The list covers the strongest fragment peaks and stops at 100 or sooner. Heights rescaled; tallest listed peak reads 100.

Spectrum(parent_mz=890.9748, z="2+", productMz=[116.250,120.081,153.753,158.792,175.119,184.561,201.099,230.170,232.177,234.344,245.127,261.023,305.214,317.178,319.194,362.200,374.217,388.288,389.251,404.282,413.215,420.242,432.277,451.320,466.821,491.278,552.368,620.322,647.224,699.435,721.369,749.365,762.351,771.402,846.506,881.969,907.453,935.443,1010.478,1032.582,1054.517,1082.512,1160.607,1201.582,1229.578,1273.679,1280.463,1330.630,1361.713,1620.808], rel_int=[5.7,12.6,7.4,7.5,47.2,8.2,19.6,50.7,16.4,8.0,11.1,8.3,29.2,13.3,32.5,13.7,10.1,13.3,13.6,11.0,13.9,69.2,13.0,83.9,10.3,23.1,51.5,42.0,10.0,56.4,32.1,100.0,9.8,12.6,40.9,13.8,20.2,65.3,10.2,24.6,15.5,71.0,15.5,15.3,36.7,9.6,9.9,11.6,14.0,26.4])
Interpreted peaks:
451.320	y1+
552.368	y2+
699.435	y3+
846.506	y4+
1032.582	y5+
1361.713	y8+
420.242	b1+
491.278	b2+
620.322	b3+
749.365	b4+
935.443	b5+
1082.512	b6+
1229.578	b7+
1330.630	b8+
721.369	a4+
907.453	a5+
1054.517	a6+
1201.582	a7+
881.969	precursor-H2O++
120.081	imm F
305.214	tag ion
Proposed peptide: [+304.2071]-DAEEWFFTK[+304.2071]
Certainty: firm
Modified residues: a TMTpro tag on the N-terminus and a TMTpro tag on K9
Formula: C72[13C]14H123N13[15N]4O23
Error: +1.2 ppm
Explained intensity: 65%
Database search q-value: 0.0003
Neutral mass: 1779.935 Da

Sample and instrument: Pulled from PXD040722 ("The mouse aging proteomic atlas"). Species sampled: Mus musculus. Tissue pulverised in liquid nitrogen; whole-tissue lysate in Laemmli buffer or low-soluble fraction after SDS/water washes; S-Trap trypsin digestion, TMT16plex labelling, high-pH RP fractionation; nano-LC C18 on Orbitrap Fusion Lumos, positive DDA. The sample: strain: C57BL/6J; genotype: wild type; mixed in run: ages 6, 15, 24 and 30 months. Peptides were generated by digestion with trypsin. MS/MS acquired on Orbitrap Fusion Lumos.